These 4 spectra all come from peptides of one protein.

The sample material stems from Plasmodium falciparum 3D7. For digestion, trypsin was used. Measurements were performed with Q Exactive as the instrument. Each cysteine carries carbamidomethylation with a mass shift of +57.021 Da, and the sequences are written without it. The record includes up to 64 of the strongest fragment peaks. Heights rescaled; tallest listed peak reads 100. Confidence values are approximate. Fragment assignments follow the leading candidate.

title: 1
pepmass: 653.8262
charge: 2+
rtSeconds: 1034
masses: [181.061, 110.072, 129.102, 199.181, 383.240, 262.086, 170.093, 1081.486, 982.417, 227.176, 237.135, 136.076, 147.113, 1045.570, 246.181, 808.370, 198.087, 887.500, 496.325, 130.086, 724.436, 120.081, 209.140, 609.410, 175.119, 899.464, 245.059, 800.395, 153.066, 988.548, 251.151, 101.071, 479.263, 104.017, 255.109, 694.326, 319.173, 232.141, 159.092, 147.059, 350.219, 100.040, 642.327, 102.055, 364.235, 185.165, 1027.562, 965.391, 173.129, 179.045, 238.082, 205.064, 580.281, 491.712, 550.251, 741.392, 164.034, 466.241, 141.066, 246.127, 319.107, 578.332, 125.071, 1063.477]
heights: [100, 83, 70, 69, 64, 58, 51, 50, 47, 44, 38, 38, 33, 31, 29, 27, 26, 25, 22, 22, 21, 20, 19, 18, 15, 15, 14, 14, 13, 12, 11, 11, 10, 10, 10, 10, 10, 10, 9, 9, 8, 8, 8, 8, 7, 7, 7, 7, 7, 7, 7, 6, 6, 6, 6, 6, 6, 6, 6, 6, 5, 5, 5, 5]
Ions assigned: {"y(1) +K": 147.11, "y(2) +V": 246.18, "y(3) +H": 383.24, "y(4) +I": 496.33, "y(5) +I": 609.41, "y(6) +D": 724.44, "y(7) +Y": 887.50, "y(8) +T": 988.55, "y(9) +G": 1045.57, "b(2) +NM(ox)": 262.09, "b(3) +G": 319.11, "y(1)-H2O": 129.10, "y(1)-NH3": 130.09, "y(9)-H2O": 1027.56, "b(2)-CH4SO": 198.09, "b(2)-NH3": 245.06, "b(3)-CH4SO": 255.11, "internal IHV": 350.22, "internal IIH": 364.24, "internal DIIH": 479.26, "immonium H": 110.07, "immonium Y": 136.08}
Assignment: NM(ox)GTYDIIHVK
Estimated probability: 99%

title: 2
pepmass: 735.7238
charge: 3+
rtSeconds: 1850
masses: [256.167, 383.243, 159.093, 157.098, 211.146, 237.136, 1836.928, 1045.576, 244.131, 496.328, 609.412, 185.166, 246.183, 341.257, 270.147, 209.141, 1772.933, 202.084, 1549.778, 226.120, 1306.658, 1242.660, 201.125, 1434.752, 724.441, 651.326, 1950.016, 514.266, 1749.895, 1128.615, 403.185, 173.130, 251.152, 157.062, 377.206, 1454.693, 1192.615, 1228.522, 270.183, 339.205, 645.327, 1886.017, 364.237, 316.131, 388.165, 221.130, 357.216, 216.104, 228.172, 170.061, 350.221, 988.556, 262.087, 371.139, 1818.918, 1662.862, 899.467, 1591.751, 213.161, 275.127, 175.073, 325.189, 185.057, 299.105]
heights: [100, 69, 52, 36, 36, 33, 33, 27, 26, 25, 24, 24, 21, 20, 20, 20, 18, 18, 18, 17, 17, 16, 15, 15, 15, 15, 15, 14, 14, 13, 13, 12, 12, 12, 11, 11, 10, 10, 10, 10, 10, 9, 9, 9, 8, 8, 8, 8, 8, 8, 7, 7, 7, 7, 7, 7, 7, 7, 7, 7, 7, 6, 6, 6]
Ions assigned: {"y(2) +VK": 246.18, "y(3) +H": 383.24, "y(4) +I": 496.33, "y(5) +I": 609.41, "y(6) +D": 724.44, "y(8) +TY": 988.56, "y(9) +G": 1045.58, "y(10) +M(ox)": 1192.62, "y(11) +N": 1306.66, "y(12) +K": 1434.75, "y(13) +D": 1549.78, "y(14) +I": 1662.86, "y(15) +S": 1749.90, "y(16) +S": 1836.93, "y(17) +I": 1950.02, "b(2) +VG": 157.10, "b(3) +V": 256.17, "y(10)-CH4SO": 1128.62, "y(11)-CH4SO": 1242.66, "y(16)-CH4SO": 1772.93, "y(16)-H2O": 1818.92, "y(17)-CH4SO": 1886.02, "b(13)-NH3++": 651.33, "a(3)": 228.17, "internal SS-H2O": 157.06, "internal IS-CO": 173.13, "internal SS": 175.07, "internal VI-CO": 185.17, "internal IS": 201.13, "internal HV-CO": 209.14, "internal VI": 213.16, "internal HV": 237.14, "internal DK": 244.13, "internal IH": 251.15, "internal NM(ox)": 262.09, "internal GVI": 270.18, "internal IHV": 350.22, "internal IDK": 357.22, "internal IIH": 364.24, "internal SSID": 403.19}
Assignment: VGVISSIDKNM(ox)GTYDIIHVK
Estimated probability: 99%

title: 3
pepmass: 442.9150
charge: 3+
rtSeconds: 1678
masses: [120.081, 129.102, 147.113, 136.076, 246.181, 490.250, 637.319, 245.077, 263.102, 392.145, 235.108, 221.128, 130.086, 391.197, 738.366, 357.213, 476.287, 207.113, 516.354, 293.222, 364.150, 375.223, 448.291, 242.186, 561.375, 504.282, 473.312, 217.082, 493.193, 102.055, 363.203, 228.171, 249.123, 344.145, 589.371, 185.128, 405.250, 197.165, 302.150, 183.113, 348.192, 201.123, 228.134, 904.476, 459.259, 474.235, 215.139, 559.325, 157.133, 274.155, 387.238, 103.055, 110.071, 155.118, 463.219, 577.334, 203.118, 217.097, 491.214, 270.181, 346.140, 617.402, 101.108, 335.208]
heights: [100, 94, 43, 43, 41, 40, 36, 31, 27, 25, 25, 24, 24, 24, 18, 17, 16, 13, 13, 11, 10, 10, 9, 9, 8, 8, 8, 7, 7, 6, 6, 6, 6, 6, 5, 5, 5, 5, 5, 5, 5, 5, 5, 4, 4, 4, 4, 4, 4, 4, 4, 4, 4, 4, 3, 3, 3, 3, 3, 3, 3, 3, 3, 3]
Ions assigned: {"y(1) +K": 147.11, "y(2) +V": 246.18, "y(3) +E": 375.22, "y(4) +D": 490.25, "y(5) +F": 637.32, "y(6) +T": 738.37, "b(2) +LK": 242.19, "b(3) +Y": 405.25, "b(4) +A": 476.29, "b(5) +L": 589.37, "y(1)-H2O": 129.10, "y(1)-NH3": 130.09, "y(2)-H2O": 228.17, "y(3)-H2O": 357.21, "y(8)-H2O": 904.48, "b(3)-H2O": 387.24, "b(4)-NH3": 459.26, "a(4)": 448.29, "a(5)": 561.38, "internal AL-CO": 157.13, "internal AL": 185.13, "internal YA-CO": 207.11, "internal LT": 215.14, "internal DE-CO": 217.08, "internal TF-CO": 221.13, "internal YA": 235.11, "internal DE": 245.08, "internal TF": 249.12, "internal FD": 263.10, "internal DEV": 344.15, "internal TFD-H2O": 346.14, "internal YAL": 348.19, "internal KYA": 363.20, "internal TFD": 364.15, "internal FDE": 392.15, "internal FDEV": 491.21, "internal TFDE": 493.19, "immonium K": 101.11, "immonium E": 102.06, "immonium F": 120.08, "immonium Y": 136.08}
Assignment: LKYALTFDEVK
Estimated probability: 99%

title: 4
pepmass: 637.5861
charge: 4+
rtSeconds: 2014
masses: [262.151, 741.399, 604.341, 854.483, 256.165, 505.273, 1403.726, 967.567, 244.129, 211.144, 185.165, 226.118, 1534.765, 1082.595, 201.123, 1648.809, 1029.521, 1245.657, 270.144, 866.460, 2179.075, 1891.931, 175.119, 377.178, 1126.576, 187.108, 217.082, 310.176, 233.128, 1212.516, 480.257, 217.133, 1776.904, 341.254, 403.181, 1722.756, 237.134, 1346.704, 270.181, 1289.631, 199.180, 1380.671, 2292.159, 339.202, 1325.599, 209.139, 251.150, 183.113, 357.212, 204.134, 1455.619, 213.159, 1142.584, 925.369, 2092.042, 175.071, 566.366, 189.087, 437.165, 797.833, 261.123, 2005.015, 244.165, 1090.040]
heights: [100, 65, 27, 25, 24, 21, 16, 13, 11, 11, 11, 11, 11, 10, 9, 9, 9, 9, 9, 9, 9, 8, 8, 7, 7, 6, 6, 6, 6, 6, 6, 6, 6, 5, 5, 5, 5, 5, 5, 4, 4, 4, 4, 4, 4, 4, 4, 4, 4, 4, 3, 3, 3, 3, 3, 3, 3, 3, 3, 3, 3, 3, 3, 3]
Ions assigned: {"y(1) +R": 175.12, "y(2) +S": 262.15, "y(3) +D": 377.18, "y(4) +K": 505.27, "y(5) +V": 604.34, "y(6) +H": 741.40, "y(7) +I": 854.48, "y(8) +I": 967.57, "y(9) +D": 1082.60, "y(10) +Y": 1245.66, "y(11) +T": 1346.70, "y(12) +G": 1403.73, "y(13) +M": 1534.77, "y(14) +N": 1648.81, "y(15) +K": 1776.90, "y(16) +D": 1891.93, "y(17) +I": 2005.02, "y(18) +S": 2092.04, "y(19) +S": 2179.08, "y(19)++": 1090.04, "y(20) +I": 2292.16, "b(3) +VGV": 256.17, "internal SS": 175.07, "internal IS-H2O": 183.11, "internal VI-CO": 185.17, "internal IS": 201.12, "internal HV-CO": 209.14, "internal VI": 213.16, "internal HV": 237.13, "internal DK": 244.13, "internal IH": 251.15, "internal GVI": 270.18, "internal IDK": 357.21, "internal SSID": 403.18, "internal GTYD": 437.17, "internal HVKD": 480.26}
Assignment: VGVISSIDKNMGTYDIIHVKDSR
Estimated probability: 99%

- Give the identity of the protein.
  40S ribosomal protein S4 (PF3D7_1105400, Q8IIU8).

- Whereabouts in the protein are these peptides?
  LKYALTFDEVK (52-62), VGVISSIDKNMGTYDIIHVK (192-211), VGVISSIDKNMGTYDIIHVKDSR (192-214), NMGTYDIIHVK (201-211).

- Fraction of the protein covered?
  13% of the sequence (34 out of 261 residues).